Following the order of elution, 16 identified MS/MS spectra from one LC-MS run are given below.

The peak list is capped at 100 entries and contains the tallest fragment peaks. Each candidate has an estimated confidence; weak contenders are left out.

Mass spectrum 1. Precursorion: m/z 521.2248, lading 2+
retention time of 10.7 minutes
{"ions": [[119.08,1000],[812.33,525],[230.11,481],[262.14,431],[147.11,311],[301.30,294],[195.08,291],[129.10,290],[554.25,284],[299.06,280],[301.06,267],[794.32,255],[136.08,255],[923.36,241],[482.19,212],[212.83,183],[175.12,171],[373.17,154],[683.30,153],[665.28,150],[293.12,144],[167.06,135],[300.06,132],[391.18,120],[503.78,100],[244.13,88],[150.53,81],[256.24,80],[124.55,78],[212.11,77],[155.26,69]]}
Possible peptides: {"TQEEYEDK": 0.99}
Identified fragments:
* 147.11 = y1
* 262.14 = y2
* 391.18 = y3
* 554.25 = y4
* 683.30 = y5
* 812.33 = y6
* 230.11 = b2
* 129.10 = y1-H2O
* 244.13 = y2-H2O
* 373.17 = y3-H2O
* 665.28 = y5-H2O
* 794.32 = y6-H2O
* 212.11 = b2-H2O
* 293.12 = internal EY
* 136.08 = imm. Y

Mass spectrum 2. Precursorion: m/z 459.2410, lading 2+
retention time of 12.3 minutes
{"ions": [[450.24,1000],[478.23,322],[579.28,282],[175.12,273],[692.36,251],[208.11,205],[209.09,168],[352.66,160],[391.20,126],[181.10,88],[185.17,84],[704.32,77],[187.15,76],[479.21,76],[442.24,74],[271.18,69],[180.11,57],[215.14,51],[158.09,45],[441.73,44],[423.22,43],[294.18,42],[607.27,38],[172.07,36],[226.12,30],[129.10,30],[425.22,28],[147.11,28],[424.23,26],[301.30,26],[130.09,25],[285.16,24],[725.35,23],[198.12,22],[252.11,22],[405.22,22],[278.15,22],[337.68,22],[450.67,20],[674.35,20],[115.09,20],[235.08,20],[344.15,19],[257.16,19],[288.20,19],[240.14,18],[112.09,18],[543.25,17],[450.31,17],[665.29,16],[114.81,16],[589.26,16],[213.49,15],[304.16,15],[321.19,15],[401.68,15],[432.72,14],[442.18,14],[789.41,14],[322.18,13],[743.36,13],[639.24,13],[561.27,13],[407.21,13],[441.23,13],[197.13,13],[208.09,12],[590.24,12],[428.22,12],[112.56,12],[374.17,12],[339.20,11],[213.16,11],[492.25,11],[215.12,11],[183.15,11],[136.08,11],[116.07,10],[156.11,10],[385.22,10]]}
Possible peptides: {"QPLTSSER": 0.99}
Identified fragments:
* 175.12 = y1
* 304.16 = y2
* 391.20 = y3
* 478.23 = y4
* 579.28 = y5
* 692.36 = y6
* 789.41 = y7
* 226.12 = b2
* 339.20 = b3
* 743.36 = b7
* 158.09 = y1-NH3
* 374.17 = y3-NH3
* 561.27 = y5-H2O
* 674.35 = y6-H2O
* 337.68 = y6-H2O++
* 208.11 = b2-H2O
* 209.09 = b2-NH3
* 321.19 = b3-H2O
* 322.18 = b3-NH3
* 423.22 = b4-NH3
* 725.35 = b7-H2O
* 198.12 = a2
* 450.24 = p-H2O++
* 187.15 = internal LT-CO
* 197.13 = internal LT-H2O
* 215.14 = internal LT
* 112.09 = imm. R-NH3

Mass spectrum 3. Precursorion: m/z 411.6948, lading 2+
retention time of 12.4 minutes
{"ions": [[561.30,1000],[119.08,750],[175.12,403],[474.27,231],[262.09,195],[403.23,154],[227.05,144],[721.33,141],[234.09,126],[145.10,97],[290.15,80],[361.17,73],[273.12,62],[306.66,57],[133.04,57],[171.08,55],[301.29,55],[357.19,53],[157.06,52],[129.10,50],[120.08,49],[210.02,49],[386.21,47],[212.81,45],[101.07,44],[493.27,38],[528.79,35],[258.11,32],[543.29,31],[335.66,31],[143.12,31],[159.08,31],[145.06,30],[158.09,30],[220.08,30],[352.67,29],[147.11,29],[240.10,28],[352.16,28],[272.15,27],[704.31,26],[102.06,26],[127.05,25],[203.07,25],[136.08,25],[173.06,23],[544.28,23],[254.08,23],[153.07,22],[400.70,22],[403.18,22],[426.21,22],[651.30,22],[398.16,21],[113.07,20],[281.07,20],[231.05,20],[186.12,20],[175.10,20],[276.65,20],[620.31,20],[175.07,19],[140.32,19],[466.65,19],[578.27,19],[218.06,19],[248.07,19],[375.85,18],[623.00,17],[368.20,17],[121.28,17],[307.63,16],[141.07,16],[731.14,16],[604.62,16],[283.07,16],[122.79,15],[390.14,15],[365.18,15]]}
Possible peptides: {"TC[Carbamidomethyl]SALDR": 0.99}
Identified fragments:
* 175.12 = y1
* 290.15 = y2
* 403.23 = y3
* 474.27 = y4
* 561.30 = y5
* 721.33 = y6
* 361.17 = y6++
* 262.09 = b2
* 158.09 = y1-NH3
* 273.12 = y2-NH3
* 386.21 = y3-NH3
* 543.29 = y5-H2O
* 544.28 = y5-NH3
* 272.15 = y5-H2O++
* 704.31 = y6-NH3
* 352.16 = y6-H2O++
* 234.09 = a2
* 403.18 = p-NH3++
* 141.07 = internal SA-H2O
* 159.08 = internal SA
* 220.08 = internal C[Carbamidomethyl]S-CO
* 248.07 = internal C[Carbamidomethyl]S
* 133.04 = imm. C(cam)

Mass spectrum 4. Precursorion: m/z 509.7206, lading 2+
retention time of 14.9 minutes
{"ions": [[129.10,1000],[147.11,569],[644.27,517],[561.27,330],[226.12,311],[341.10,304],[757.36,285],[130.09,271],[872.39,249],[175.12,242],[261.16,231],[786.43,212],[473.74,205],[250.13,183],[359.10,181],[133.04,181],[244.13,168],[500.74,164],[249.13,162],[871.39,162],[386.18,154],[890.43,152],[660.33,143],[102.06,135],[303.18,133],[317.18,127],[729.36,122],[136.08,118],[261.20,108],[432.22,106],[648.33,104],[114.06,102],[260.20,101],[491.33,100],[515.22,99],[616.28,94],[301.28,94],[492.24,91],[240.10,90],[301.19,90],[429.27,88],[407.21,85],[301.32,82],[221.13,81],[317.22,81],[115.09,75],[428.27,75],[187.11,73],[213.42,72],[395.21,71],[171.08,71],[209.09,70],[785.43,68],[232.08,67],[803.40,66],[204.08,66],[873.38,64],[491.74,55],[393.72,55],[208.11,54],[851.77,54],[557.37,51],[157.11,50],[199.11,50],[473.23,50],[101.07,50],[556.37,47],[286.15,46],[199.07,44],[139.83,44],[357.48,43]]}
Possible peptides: {"[Gln->pyro-Glu]-QSC[Carbamidomethyl]VEEQR": 0.99}
Identified fragments:
* 175.12 = y1
* 303.18 = y2
* 432.22 = y3
* 561.27 = y4
* 660.33 = y5
* 199.07 = b2
* 359.10 = b3
* 157.11 = y1-H2O
* 286.15 = y2-NH3
* 341.10 = b3-H2O
* 171.08 = a2
* 101.07 = imm. Q
* 102.06 = imm. E
* 133.04 = imm. C(cam)

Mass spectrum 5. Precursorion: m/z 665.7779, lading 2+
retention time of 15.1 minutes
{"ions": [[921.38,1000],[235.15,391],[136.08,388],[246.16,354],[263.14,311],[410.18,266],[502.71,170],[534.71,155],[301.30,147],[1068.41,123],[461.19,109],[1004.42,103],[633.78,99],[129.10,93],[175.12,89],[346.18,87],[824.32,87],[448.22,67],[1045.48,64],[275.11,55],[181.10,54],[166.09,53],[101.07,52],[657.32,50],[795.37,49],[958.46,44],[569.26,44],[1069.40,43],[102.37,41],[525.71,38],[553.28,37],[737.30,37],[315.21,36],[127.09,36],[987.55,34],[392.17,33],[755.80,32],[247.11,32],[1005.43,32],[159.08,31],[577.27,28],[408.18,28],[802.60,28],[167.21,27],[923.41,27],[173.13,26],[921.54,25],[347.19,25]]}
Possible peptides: {"YVM[Oxidation]PSC[Carbamidomethyl]ESDAR": 0.99}
Identified fragments:
* 175.12 = y1
* 246.16 = y2
* 448.22 = y4
* 577.27 = y5
* 737.30 = y6
* 824.32 = y7
* 921.38 = y8
* 461.19 = y8++
* 1068.41 = y9
* 534.71 = y9++
* 263.14 = b2
* 410.18 = b3
* 1004.42 = y9-CH4SO
* 502.71 = y9-CH4SO++
* 525.71 = y9-H2O++
* 346.18 = b3-CH4SO
* 392.17 = b3-H2O
* 235.15 = a2
* 633.78 = p-CH4SO++
* 247.11 = internal VM[Oxidation]
* 136.08 = imm. Y

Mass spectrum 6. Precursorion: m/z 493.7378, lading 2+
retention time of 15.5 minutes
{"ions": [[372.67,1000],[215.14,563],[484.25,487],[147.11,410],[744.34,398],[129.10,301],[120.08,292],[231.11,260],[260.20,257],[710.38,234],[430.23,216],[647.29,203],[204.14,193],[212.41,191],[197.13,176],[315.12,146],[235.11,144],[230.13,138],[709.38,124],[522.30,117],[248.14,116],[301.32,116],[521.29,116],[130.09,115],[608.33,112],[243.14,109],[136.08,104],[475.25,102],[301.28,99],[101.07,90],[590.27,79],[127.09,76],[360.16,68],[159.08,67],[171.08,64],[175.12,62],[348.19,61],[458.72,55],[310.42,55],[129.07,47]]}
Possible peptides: {"ELPGC[Carbamidomethyl]PEGK": 0.99}
Identified fragments:
* 147.11 = y1
* 204.14 = y2
* 430.23 = y4
* 590.27 = y5
* 647.29 = y6
* 744.34 = y7
* 372.67 = y7++
* 243.14 = b2
* 129.10 = y1-H2O
* 130.09 = y1-NH3
* 215.14 = a2
* 315.12 = internal PGC[Carbamidomethyl]

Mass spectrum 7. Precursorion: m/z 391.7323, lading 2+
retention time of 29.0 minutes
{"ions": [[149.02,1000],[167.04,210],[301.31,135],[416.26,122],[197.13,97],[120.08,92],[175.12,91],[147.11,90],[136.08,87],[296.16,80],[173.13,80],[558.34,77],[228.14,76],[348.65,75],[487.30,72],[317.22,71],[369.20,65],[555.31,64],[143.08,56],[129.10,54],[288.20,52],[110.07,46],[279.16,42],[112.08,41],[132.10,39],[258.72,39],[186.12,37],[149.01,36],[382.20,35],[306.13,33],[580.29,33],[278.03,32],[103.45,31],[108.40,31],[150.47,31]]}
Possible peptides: {"[Gln->pyro-Glu]-QLAAQLR": 0.99}
Identified fragments:
* 175.12 = y1
* 288.20 = y2
* 416.26 = y3
* 487.30 = y4
* 558.34 = y5
* 296.16 = b3
* 197.13 = a2

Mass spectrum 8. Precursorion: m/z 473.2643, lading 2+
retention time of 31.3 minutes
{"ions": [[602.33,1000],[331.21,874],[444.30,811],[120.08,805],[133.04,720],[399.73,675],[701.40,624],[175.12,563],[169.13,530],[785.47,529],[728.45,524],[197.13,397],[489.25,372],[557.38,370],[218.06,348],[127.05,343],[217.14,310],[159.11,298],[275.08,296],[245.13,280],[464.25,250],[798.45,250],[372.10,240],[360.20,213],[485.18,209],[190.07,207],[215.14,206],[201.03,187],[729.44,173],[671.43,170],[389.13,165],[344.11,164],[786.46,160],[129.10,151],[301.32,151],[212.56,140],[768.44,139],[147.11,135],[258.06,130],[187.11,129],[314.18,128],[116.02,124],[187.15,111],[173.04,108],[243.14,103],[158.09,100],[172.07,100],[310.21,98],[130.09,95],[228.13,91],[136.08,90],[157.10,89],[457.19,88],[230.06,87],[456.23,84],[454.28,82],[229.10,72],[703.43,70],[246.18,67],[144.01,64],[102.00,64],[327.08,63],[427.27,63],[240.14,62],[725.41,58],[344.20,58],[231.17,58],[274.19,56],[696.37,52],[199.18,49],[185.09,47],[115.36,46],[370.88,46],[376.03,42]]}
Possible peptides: {"FPVLEGQR": 0.99}
Identified fragments:
* 175.12 = y1
* 360.20 = y3
* 489.25 = y4
* 602.33 = y5
* 701.40 = y6
* 798.45 = y7
* 399.73 = y7++
* 245.13 = b2
* 344.20 = b3
* 158.09 = y1-NH3
* 217.14 = a2
* 310.21 = internal PVL
* 120.08 = imm. F

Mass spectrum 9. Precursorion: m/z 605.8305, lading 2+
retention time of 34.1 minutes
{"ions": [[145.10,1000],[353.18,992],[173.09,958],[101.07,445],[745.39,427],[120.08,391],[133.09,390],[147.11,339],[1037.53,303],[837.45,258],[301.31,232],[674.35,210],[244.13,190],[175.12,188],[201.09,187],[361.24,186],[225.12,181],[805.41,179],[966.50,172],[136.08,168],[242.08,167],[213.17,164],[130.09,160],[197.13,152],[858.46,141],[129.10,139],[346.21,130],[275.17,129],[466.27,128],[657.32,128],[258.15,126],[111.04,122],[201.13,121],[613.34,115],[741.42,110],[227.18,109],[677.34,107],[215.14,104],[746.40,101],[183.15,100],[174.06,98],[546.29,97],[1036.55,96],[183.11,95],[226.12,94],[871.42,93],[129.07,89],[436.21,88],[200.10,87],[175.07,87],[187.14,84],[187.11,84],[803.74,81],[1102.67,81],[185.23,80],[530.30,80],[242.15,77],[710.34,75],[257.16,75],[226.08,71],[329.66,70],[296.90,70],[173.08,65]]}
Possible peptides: {"[Gln->pyro-Glu]-QLQLAQEAAQK": 0.99}
Identified fragments:
* 147.11 = y1
* 275.17 = y2
* 346.21 = y3
* 546.29 = y5
* 674.35 = y6
* 745.39 = y7
* 225.12 = b2
* 353.18 = b3
* 466.27 = b4
* 129.10 = y1-H2O
* 130.09 = y1-NH3
* 257.16 = y2-H2O
* 258.15 = y2-NH3
* 657.32 = y6-NH3
* 197.13 = a2
* 101.07 = imm. Q

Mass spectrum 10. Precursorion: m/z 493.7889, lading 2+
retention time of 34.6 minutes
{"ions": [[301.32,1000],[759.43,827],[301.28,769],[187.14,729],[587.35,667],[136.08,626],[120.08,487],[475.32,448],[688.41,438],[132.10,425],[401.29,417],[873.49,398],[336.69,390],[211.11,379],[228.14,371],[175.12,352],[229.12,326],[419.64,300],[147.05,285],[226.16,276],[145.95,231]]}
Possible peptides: {"LNATADILR": 0.99}
Identified fragments:
* 175.12 = y1
* 401.29 = y3
* 587.35 = y5
* 688.41 = y6
* 759.43 = y7
* 873.49 = y8
* 228.14 = b2
* 211.11 = b2-NH3

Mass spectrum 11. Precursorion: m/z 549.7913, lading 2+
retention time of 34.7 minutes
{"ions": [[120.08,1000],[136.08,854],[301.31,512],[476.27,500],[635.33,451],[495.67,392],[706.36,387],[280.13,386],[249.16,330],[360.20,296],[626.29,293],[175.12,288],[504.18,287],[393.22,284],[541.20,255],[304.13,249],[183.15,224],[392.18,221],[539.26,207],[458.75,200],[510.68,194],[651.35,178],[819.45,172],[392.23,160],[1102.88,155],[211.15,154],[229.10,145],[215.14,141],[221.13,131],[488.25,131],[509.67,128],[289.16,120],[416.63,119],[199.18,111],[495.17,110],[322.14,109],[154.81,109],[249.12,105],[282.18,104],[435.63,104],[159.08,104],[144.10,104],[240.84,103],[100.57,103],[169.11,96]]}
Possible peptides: {"[Gln->pyro-Glu]-QAPLAFQAGGR": 0.99}
Identified fragments:
* 175.12 = y1
* 289.16 = y3
* 360.20 = y4
* 488.25 = y5
* 635.33 = y6
* 706.36 = y7
* 819.45 = y8
* 458.75 = y9++
* 280.13 = b3
* 393.22 = b4
* 282.18 = internal APL
* 120.08 = imm. F

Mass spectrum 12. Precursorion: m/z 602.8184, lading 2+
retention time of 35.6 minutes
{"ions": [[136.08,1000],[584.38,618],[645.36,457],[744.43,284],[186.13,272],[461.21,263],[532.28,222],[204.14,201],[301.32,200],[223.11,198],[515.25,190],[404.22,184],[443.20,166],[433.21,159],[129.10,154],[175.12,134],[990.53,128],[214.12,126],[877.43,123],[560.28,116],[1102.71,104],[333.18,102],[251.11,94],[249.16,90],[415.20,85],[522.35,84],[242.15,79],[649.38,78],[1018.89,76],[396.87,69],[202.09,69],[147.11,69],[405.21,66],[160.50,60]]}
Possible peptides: {"[Gln->pyro-Glu]-QVSYVIQAEGK": 0.99}
Identified fragments:
* 147.11 = y1
* 204.14 = y2
* 333.18 = y3
* 404.22 = y4
* 532.28 = y5
* 645.36 = y6
* 744.43 = y7
* 461.21 = b4
* 560.28 = b5
* 129.10 = y1-H2O
* 186.13 = y2-H2O
* 515.25 = y5-NH3
* 443.20 = b4-H2O
* 223.11 = internal SY-CO
* 242.15 = internal IQ
* 251.11 = internal SY
* 136.08 = imm. Y

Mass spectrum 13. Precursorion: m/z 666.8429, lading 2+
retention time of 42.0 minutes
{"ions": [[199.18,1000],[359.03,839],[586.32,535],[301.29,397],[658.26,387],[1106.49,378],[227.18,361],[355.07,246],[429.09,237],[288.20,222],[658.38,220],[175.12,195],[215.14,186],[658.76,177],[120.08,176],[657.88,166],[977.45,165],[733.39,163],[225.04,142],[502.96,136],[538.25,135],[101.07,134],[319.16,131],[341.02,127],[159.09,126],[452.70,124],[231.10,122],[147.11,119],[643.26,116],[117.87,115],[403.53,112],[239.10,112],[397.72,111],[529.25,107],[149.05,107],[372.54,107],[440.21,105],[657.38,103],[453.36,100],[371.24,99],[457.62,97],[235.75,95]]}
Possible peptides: {"LIEEDFPGIGDK": 0.99}
Identified fragments:
* 147.11 = y1
* 319.16 = y3
* 586.32 = y6
* 733.39 = y7
* 977.45 = y9
* 1106.49 = y10
* 227.18 = b2
* 199.18 = a2
* 440.21 = internal PGIGD
* 120.08 = imm. F

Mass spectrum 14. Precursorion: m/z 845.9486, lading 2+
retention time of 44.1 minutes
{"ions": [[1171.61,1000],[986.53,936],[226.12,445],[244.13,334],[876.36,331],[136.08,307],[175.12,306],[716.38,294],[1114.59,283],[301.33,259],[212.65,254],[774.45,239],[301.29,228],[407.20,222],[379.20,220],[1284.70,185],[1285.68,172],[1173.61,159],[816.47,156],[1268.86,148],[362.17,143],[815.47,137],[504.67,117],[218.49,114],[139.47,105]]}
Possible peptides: {"GSVYIGGAPDVATLTGGR": 0.90}
Identified fragments:
* 175.12 = y1
* 774.45 = y8
* 986.53 = y10
* 1114.59 = y12
* 1171.61 = y13
* 1284.70 = y14
* 244.13 = b3
* 407.20 = b4
* 226.12 = b3-H2O
* 379.20 = a4
* 136.08 = imm. Y

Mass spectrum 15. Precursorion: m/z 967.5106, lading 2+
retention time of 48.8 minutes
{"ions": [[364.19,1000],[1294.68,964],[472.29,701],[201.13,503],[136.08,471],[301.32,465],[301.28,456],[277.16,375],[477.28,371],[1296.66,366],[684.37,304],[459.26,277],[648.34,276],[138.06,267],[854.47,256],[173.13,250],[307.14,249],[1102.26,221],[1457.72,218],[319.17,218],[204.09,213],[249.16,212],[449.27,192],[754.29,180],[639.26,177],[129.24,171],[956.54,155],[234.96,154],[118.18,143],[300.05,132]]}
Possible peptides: {"TVYLYPNQTGLPDPLSR": 0.90}
Identified fragments:
* 472.29 = y4
* 684.37 = y6
* 854.47 = y8
* 1294.68 = y12
* 201.13 = b2
* 364.19 = b3
* 477.28 = b4
* 459.26 = b4-H2O
* 173.13 = a2
* 249.16 = internal YL-CO
* 277.16 = internal YL
* 136.08 = imm. Y

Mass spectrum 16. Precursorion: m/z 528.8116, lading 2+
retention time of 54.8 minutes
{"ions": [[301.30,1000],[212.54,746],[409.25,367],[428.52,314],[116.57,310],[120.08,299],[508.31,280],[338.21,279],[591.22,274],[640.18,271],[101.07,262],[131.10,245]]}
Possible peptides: {"[Gln->pyro-Glu]-QIIAVLAQAF": 0.90}
Identified fragments:
* 338.21 = b3
* 409.25 = b4
* 508.31 = b5
* 120.08 = imm. F

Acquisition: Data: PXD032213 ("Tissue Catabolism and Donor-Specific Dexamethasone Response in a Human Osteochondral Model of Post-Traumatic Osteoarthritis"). The analysed material came from Homo sapiens. The peptides come from proteins digested with trypsin. Fragmentation: HCD; instrument: Q Exactive HF-X.